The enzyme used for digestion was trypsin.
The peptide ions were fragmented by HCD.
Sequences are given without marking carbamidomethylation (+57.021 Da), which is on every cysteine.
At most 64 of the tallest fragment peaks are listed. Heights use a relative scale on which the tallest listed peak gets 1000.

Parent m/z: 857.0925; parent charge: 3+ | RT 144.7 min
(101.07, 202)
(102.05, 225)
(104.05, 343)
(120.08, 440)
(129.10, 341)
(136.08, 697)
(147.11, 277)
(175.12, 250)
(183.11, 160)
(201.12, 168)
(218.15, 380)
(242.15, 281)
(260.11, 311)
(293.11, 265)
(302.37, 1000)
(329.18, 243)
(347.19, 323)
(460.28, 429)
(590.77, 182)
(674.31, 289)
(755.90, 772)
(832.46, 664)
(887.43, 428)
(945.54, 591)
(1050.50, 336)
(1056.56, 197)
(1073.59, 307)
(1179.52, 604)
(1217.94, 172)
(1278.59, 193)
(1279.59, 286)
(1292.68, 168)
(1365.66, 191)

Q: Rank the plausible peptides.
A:
* ASDTNREIYEVSMQLMQILEAK | 0.99

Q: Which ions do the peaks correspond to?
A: 101.07 [immonium Q], 102.05 [immonium E], 104.05 [immonium M], 129.10 [y1-H2O], 136.08 [immonium Y], 147.11 [y1], 201.12 [y2-NH3], 218.15 [y2], 242.15 [internal QL], 260.11 [internal MQ], 293.11 [internal YE], 329.18 [y3-H2O], 347.19 [y3], 460.28 [y4], 674.31 [b12-H2O^2], 832.46 [y7], 887.43 [b8], 945.54 [y8], 1050.50 [b9], 1056.56 [y9-NH3], 1073.59 [y9], 1179.52 [b10], 1278.59 [b11], 1279.59 [b11 M+1], 1365.66 [b12]

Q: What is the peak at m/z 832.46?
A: m/z 832.46 is assigned as y7, that is, the last 7 residues (MQILEAK), charge 1+.

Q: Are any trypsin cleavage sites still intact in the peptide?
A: Number missed: 1, directly after R6.

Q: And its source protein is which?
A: Protein furry homolog (Fry, E9Q8I9, Mus musculus), residues 1266 to 1287.